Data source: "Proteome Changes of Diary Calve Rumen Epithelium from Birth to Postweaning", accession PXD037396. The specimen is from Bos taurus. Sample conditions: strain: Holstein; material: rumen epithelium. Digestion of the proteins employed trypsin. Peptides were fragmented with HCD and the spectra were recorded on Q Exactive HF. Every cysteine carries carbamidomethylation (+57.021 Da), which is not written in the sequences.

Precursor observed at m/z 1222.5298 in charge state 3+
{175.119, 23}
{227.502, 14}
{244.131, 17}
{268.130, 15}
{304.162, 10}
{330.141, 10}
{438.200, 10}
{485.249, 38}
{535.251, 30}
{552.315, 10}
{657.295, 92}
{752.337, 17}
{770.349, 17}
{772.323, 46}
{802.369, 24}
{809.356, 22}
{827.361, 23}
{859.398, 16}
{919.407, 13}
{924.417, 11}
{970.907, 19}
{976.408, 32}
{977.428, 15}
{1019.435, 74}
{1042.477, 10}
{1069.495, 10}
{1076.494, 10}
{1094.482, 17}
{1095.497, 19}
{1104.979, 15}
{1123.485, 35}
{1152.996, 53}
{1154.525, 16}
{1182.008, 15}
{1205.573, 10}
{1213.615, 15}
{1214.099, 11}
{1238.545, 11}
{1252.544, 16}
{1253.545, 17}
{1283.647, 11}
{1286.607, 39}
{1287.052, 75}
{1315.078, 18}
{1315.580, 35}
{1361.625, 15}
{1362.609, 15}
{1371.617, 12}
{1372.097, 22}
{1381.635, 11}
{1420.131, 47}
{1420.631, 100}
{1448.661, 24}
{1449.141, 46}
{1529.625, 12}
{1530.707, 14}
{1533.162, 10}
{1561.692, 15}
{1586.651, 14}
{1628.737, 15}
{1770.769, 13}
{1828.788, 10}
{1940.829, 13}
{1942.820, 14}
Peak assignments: 175.119 [y_1], 268.130 [internal GPP[Oxidation]], 330.141 [b_4], 438.200 [internal P[Oxidation]GPP[Oxidation]G], 485.249 [y_3], 535.251 [internal PP[Oxidation]GPP[Oxidation]G], 657.295 [y_5], 752.337 [b_9-H2O], 770.349 [b_9], 772.323 [y_6], 809.356 [b_10-H2O], 827.361 [b_10], 919.407 [y_7], 924.417 [b_11], 970.907 [y_18++], 976.408 [y_8], 1019.435 [y_19++], 1076.494 [b_13-H2O], 1094.482 [b_13], 1123.485 [y_9], 1152.996 [y_22++], 1252.544 [y_10], 1253.545 [y_10 isotope], 1315.078 [y_26++], 1315.580 [y_26++ isotope], 1361.625 [b_16], 1362.609 [y_27-H2O++], 1371.617 [y_27++], 1420.131 [y_28++], 1420.631 [y_28++ isotope], 1529.625 [y_13], 1586.651 [y_14], 1628.737 [b_19], 1770.769 [y_16], 1940.829 [y_18]
Proposed sequence: GSQGSQGPAGPP[Oxidation]GPP[Oxidation]GPP[Oxidation]GPP[Oxidation]GPSGGGYEFGFDGDFYR - toss-up